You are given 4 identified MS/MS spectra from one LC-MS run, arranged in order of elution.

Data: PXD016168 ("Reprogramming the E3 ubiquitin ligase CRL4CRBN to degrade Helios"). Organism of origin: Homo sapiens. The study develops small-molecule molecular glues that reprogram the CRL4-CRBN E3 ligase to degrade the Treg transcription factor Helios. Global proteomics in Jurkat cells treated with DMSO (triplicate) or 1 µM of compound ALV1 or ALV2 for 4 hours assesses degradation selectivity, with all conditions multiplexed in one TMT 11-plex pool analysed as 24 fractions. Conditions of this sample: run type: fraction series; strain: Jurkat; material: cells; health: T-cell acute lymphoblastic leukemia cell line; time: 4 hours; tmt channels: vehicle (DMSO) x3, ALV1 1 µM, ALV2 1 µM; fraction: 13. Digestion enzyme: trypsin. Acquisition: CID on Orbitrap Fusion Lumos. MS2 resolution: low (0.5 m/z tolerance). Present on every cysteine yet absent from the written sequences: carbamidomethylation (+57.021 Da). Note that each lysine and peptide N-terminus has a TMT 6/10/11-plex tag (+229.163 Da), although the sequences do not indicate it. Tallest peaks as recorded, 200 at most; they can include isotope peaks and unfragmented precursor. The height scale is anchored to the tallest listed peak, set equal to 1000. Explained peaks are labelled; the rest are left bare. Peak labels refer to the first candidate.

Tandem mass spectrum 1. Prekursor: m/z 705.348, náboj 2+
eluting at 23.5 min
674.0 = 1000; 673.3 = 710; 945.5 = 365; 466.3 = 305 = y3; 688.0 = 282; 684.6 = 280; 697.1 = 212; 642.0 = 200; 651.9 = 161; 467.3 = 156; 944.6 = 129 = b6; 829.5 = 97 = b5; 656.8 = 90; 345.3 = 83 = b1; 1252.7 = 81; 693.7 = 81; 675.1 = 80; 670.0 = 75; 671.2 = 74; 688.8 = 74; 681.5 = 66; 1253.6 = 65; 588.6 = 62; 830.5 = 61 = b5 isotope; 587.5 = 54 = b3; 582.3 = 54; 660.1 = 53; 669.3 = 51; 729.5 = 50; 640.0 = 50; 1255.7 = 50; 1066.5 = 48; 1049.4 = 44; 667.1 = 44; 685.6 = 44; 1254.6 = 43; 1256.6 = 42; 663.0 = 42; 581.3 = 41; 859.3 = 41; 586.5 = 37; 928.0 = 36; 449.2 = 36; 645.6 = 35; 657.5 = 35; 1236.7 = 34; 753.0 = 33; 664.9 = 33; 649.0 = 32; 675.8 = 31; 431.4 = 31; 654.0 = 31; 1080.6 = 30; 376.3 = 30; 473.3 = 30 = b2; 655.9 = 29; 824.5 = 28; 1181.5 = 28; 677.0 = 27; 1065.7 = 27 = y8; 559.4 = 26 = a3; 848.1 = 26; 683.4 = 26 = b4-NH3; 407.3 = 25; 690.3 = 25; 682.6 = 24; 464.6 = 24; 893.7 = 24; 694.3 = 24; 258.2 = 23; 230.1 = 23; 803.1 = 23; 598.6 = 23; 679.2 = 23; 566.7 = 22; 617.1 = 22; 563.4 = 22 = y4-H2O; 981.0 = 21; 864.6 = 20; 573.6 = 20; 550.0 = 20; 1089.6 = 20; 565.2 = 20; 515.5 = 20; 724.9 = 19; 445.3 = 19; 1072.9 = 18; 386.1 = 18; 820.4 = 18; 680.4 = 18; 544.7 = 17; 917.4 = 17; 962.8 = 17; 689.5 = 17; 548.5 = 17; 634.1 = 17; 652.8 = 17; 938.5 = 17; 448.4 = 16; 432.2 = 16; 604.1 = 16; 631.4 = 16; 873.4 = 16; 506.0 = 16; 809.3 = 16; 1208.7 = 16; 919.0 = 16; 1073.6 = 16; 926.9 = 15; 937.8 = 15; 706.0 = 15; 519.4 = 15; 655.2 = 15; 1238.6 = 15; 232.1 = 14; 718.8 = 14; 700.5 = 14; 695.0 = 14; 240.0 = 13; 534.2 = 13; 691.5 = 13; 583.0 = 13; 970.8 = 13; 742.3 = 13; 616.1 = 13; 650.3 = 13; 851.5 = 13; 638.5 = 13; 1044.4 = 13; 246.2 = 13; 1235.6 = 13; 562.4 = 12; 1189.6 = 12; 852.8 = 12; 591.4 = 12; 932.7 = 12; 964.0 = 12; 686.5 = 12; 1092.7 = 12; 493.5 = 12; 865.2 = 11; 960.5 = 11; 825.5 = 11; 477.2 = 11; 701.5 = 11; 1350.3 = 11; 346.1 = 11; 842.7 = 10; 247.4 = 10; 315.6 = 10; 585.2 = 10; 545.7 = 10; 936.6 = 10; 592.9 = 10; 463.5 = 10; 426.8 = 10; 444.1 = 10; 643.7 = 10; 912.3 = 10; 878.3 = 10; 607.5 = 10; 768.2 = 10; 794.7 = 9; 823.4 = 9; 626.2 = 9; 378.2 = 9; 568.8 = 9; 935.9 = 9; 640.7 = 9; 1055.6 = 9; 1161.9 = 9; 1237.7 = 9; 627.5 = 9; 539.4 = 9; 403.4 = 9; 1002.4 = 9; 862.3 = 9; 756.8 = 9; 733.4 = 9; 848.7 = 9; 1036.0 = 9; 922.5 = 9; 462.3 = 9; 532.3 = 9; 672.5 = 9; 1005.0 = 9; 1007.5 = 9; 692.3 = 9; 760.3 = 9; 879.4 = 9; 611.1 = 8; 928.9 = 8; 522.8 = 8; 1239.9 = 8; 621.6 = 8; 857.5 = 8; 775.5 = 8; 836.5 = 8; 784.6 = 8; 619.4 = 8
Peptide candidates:
  DQNIEDQYR (confidence 90%)
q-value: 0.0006
Order not fixed by the main ion series: I4-E5, Q7-R9

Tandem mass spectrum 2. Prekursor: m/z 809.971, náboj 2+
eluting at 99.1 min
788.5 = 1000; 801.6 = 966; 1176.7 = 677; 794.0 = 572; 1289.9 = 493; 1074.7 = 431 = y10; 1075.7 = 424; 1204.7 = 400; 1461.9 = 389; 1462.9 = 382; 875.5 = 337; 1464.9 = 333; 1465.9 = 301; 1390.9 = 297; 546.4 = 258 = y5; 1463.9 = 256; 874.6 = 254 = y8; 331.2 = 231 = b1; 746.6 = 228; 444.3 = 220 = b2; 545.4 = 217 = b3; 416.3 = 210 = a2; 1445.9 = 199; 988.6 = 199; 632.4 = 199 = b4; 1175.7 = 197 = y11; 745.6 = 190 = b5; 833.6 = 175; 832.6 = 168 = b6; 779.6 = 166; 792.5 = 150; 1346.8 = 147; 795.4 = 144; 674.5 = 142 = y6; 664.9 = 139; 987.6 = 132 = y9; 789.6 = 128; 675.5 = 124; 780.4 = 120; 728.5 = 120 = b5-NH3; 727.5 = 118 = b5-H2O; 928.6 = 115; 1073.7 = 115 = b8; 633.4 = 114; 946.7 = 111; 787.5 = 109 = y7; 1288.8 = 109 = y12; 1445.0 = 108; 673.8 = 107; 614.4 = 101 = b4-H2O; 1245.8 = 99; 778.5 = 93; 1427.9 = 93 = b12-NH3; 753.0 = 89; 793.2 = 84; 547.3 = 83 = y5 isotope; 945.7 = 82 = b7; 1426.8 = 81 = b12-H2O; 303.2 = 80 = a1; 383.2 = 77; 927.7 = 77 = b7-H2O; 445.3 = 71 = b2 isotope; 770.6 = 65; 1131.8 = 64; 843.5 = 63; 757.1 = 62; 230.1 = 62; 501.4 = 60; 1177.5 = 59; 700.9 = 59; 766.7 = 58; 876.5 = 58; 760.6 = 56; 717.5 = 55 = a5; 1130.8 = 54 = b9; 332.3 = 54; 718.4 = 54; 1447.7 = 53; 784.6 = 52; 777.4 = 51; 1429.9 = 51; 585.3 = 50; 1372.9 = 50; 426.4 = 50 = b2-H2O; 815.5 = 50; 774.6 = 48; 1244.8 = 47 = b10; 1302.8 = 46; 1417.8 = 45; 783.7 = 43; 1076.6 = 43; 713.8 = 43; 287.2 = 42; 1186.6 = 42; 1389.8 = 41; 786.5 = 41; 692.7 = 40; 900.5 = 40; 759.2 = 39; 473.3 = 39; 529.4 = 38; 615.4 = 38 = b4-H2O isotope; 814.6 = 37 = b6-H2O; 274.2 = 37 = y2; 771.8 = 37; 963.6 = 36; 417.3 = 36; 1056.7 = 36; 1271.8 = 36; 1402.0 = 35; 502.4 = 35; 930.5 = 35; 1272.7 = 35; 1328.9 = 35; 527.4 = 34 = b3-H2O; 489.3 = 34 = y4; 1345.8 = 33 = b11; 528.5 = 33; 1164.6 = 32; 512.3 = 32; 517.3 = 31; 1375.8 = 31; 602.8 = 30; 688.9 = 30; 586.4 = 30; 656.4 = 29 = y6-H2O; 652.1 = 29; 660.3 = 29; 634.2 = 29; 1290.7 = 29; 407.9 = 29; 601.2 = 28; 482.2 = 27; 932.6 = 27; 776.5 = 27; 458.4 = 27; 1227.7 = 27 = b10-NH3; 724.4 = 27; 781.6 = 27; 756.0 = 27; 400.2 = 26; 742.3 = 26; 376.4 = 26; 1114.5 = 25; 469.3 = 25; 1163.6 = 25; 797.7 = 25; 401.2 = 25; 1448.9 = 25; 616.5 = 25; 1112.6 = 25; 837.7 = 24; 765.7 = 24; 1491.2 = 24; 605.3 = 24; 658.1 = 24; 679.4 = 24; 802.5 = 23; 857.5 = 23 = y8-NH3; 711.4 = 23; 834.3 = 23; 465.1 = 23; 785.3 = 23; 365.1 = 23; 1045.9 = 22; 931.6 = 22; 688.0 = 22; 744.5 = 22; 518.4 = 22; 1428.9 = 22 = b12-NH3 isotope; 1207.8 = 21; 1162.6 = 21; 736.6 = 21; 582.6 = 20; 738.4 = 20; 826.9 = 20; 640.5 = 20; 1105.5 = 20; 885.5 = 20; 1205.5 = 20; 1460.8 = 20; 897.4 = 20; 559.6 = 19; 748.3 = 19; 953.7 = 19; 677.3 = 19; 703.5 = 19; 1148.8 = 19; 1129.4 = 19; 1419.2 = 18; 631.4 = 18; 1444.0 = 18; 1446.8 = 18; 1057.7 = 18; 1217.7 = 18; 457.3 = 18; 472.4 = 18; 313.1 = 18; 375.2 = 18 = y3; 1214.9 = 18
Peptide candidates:
  TLTSLSLQGNTVR (confidence 99%)
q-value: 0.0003
Order not fixed by the main ion series: V12-R13

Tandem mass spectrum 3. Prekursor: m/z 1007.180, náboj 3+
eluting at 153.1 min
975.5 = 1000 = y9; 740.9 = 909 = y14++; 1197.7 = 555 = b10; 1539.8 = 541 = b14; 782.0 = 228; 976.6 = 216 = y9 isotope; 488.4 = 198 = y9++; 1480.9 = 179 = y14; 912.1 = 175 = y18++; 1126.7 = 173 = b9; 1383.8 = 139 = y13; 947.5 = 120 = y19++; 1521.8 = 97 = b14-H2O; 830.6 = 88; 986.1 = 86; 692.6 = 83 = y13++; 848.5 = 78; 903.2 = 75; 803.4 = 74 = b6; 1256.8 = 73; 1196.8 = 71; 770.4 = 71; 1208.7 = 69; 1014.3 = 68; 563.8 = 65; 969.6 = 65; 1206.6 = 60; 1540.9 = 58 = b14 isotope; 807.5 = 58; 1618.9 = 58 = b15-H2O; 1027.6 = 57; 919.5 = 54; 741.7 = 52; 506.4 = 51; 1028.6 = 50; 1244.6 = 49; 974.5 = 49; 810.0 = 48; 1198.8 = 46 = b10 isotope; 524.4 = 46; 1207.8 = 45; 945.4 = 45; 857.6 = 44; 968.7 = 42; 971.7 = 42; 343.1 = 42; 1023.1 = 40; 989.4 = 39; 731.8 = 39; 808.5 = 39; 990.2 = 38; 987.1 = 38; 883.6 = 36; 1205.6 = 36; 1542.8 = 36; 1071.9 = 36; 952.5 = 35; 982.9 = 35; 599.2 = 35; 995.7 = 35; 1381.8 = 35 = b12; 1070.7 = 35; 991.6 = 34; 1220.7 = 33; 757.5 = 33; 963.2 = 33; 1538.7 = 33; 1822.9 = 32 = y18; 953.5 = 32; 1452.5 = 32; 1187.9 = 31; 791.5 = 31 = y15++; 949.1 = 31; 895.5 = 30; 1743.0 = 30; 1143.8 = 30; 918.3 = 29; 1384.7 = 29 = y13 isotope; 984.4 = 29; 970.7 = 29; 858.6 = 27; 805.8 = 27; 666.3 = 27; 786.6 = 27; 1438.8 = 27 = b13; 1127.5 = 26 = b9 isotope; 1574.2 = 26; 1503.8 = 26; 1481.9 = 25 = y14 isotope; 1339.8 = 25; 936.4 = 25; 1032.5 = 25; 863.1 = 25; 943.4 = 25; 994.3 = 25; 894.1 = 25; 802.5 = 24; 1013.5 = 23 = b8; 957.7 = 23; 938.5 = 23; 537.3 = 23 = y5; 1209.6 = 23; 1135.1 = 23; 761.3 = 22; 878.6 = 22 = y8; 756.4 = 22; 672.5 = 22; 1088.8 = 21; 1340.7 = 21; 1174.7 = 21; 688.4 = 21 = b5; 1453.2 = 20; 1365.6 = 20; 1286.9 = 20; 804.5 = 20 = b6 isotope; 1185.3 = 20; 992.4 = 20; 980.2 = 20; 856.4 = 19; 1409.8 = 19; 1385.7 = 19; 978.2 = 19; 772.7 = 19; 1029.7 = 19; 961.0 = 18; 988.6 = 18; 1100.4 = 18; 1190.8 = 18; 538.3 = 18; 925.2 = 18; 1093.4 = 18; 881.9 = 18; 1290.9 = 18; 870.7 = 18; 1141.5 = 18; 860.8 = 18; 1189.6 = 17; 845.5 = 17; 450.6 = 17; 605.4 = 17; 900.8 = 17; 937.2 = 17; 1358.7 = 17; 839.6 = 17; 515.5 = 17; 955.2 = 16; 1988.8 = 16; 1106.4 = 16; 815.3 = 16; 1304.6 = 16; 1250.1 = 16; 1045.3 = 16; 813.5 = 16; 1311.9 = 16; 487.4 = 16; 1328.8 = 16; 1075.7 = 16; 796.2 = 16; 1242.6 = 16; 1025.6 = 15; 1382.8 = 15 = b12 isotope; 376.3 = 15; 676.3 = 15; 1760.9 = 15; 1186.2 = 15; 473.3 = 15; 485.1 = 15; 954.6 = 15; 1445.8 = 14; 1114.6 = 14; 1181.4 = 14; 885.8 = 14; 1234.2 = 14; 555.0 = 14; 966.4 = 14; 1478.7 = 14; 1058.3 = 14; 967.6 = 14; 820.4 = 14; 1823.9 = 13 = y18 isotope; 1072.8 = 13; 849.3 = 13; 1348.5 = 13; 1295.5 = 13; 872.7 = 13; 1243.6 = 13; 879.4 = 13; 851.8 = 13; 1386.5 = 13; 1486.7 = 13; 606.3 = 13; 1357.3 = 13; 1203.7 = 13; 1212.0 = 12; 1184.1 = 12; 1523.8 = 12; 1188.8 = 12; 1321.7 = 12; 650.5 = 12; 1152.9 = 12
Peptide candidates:
  AGSNEDPILAPSGTPPPTIPPDETFGGR (confidence 90%)
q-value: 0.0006
Order not fixed by the main ion series: A1-E5, P7-I8, P11-S12, P16-I19, P21-E23, T24-R28

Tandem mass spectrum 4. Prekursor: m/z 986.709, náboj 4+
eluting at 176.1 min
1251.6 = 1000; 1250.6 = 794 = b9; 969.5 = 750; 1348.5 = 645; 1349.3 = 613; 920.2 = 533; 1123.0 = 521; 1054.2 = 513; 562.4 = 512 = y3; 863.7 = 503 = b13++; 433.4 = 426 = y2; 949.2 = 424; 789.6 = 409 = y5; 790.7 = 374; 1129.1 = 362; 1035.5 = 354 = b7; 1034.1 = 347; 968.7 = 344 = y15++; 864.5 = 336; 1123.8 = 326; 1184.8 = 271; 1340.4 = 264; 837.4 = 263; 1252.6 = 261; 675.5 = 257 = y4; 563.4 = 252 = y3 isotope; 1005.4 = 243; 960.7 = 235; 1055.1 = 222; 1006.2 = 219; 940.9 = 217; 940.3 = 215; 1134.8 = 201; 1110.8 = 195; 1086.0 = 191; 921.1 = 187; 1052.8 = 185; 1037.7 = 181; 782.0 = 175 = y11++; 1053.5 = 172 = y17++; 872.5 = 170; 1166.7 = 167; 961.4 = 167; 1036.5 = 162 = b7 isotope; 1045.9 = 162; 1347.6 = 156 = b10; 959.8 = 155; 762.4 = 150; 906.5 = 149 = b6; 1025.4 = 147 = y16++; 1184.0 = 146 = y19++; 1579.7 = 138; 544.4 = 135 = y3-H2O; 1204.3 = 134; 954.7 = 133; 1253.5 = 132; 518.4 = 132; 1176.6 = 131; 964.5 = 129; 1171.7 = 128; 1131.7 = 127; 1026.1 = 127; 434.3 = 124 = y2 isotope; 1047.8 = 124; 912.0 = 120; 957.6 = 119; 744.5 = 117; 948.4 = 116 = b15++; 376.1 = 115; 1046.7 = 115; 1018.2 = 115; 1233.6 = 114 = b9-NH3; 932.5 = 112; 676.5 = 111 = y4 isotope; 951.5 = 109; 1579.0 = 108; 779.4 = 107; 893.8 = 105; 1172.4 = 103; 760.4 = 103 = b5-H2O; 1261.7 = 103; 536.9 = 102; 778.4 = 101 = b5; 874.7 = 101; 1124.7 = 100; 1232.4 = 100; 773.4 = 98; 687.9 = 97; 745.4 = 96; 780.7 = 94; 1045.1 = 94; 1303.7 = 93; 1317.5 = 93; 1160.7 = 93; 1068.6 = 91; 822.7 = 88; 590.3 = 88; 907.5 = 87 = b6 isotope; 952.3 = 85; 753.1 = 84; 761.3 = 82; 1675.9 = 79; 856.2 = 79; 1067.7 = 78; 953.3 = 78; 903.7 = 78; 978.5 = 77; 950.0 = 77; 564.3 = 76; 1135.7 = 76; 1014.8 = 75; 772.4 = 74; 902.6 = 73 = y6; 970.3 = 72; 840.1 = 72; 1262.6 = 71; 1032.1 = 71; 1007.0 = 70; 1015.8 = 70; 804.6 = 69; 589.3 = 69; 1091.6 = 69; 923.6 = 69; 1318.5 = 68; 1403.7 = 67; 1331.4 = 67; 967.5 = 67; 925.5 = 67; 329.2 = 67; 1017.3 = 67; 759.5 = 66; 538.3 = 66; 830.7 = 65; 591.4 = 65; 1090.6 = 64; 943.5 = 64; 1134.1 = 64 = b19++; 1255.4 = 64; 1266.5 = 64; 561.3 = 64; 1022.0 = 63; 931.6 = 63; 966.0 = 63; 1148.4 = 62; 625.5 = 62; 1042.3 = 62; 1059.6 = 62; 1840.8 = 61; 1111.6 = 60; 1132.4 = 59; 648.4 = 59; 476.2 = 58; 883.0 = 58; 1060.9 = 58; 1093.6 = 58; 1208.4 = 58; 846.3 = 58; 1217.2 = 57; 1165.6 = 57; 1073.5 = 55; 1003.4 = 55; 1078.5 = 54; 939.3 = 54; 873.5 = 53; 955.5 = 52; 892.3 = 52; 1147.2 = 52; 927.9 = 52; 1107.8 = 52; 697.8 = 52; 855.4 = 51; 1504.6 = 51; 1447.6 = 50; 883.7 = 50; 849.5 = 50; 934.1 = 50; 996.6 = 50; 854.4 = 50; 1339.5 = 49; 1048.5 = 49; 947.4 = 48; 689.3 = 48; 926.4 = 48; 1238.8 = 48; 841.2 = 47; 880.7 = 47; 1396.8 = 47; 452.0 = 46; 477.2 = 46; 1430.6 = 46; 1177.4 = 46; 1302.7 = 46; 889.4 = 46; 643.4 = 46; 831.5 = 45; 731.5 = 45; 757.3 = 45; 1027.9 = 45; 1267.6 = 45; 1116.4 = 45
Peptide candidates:
  DGCSEQESQPCAFIGIGNSDQEM[Oxidation]QQLNLEGK (confidence 99%)
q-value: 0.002
Order not fixed by the main ion series: D1-E5, S8-Q9, C11-A12, G17-S19, Q21-Q25, G30-K31